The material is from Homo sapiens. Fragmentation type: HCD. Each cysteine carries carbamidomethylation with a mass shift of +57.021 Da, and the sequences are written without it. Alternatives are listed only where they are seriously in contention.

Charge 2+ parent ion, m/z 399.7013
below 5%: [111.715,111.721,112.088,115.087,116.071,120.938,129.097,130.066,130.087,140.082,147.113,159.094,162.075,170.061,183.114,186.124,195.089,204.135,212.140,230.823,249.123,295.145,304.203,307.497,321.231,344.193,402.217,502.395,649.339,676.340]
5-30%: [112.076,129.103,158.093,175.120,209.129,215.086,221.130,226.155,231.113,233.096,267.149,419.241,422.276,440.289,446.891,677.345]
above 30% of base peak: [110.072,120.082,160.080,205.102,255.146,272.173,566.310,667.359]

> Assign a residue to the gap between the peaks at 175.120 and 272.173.
Observed 97.053, residue mass 97.053, matched to proline (P).

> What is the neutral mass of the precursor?
That works out to 797.388 Da: (m/z − 1.00728) × 2.

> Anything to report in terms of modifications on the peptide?
No, there is none to report.

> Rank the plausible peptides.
{"MTFFPR": "99%"}

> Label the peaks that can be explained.
112.088 [R-NH3 immonium], 120.082 [F immonium], 158.093 [y1-NH3+], 175.120 [y1+], 205.102 [a2+], 215.086 [b2-H2O+], 221.130 [internal-TF-CO], 231.113 [internal-TF-H2O], 233.096 [b2+], 249.123 [internal-TF], 255.146 [y2-NH3+], 267.149 [internal-FF-CO], 272.173 [y2+], 295.145 [internal-FF], 402.217 [y3-NH3+], 419.241 [y3+], 566.310 [y4+], 667.359 [y5+]

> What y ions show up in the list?
y1, y2, y3, y4 and y5.

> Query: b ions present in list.
b2.

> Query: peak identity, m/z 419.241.
That's y3+ at m/z 419.241, in other words the last 3 residues (FPR), charge 1+.